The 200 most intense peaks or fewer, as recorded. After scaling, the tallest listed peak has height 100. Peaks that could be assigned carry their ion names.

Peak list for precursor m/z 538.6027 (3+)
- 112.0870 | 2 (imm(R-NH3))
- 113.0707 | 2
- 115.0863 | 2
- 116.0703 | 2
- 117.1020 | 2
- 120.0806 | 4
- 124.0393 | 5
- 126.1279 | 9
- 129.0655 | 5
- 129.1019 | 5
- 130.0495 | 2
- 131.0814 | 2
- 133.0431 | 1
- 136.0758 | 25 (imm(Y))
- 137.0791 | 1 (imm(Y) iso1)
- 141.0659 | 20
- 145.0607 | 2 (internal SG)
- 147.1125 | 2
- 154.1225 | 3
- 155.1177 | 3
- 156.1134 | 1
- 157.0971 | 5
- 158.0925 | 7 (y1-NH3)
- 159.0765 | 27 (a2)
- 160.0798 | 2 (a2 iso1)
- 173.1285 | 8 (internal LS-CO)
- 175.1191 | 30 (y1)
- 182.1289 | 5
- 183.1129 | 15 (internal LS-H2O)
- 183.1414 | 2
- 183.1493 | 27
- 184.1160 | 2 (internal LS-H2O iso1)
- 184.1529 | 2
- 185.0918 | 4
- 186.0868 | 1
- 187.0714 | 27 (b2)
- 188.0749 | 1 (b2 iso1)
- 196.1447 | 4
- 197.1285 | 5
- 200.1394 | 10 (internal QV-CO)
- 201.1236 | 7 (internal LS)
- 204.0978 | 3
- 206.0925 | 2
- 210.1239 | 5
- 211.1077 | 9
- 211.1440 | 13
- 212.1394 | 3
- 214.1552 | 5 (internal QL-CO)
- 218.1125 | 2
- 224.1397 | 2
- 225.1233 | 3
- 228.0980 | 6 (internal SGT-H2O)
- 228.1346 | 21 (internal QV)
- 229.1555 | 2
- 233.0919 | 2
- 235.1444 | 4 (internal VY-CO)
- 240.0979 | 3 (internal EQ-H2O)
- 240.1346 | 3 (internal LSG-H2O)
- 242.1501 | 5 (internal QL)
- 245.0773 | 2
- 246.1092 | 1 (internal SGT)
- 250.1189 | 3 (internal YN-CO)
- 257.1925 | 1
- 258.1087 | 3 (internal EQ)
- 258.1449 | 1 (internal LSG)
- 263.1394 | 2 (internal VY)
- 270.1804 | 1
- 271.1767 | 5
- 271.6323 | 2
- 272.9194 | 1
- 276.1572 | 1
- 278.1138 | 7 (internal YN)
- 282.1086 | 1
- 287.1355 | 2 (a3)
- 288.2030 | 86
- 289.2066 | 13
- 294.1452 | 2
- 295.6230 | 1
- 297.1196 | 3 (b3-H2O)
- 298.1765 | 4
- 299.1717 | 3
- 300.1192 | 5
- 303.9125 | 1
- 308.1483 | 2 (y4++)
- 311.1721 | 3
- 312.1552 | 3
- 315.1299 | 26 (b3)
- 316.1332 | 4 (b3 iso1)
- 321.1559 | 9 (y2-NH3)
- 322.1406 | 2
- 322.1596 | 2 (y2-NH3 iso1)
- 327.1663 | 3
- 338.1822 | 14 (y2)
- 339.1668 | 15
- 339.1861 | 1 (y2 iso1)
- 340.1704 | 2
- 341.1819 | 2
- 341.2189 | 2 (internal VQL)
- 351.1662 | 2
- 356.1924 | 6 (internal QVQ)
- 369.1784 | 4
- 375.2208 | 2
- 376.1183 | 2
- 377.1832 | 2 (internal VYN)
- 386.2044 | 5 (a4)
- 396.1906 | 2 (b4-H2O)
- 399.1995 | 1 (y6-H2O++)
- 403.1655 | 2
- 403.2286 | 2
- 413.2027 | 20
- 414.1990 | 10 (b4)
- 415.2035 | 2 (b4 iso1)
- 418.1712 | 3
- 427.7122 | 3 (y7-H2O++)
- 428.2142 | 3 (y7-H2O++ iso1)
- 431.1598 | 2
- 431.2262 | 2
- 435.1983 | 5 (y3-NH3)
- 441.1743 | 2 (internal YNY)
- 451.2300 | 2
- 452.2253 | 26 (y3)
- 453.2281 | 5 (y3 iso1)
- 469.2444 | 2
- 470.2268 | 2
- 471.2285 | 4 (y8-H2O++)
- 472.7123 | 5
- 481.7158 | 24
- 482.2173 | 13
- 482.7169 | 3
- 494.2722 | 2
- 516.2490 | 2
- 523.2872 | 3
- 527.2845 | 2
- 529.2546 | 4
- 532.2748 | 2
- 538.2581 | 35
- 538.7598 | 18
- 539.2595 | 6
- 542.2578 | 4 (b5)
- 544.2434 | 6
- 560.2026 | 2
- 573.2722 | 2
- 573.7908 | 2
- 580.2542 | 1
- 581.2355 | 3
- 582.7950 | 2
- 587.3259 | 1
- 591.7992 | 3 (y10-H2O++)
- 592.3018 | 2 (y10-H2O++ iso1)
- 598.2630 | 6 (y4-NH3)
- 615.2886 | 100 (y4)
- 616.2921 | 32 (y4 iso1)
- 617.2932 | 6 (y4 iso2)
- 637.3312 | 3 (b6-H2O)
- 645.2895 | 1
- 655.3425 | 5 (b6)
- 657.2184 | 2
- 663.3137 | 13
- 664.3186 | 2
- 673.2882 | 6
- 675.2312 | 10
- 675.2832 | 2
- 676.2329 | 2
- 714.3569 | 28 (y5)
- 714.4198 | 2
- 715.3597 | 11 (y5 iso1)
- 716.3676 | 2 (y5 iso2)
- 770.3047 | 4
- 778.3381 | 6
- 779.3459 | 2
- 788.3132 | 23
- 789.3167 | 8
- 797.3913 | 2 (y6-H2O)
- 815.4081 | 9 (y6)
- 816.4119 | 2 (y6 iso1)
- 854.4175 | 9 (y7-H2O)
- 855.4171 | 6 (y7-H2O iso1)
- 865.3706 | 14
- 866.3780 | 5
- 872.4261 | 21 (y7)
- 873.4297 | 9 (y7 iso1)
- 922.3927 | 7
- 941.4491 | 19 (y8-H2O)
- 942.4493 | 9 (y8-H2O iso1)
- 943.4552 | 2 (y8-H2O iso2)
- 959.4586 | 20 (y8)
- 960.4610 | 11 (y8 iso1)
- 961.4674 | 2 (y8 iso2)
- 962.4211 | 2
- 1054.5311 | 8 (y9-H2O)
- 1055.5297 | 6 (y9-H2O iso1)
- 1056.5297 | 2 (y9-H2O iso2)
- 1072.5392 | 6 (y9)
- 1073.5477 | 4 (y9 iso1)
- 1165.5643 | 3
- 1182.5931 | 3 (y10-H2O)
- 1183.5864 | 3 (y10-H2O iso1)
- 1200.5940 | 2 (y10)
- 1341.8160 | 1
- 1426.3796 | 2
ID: GEQVQLSGTVYNYR
Confidence in the match: 0.99
Mods: none
Chemical formula: C70H108N20O24
Calculated mass: 1612.7845 Da
Bonds covered: 12 of 13
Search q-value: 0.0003
Residues the ladder does not order: G1-E2

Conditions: Digest: trypsin. The spectra were recorded on Q Exactive.